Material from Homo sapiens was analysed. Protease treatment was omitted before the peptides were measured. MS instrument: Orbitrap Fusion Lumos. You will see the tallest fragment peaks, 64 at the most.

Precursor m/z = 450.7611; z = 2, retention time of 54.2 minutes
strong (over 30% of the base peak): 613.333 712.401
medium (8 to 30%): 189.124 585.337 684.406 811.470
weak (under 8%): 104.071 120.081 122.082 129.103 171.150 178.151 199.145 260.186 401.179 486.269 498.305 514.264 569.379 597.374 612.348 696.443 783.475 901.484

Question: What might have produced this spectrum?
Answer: DERIVVVA
Confidence: highly likely, 90%
Runners-up: KQQEVVVA - less likely, 10%
Different peptides fit this precursor.

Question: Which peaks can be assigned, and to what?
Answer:
internal-VV-CO: 171.15
y2+: 189.12
internal-VV: 199.15
b3+: 401.18
a4+: 486.27
internal-ERIV: 498.31
b4+: 514.26
a5+: 585.34
b5+: 613.33
a6+: 684.41
b6+: 712.40
a7+: 783.48
b7+: 811.47

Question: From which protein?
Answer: Disco-interacting protein 2 homolog B (DIP2B, Q9P265), residues 856 to 863.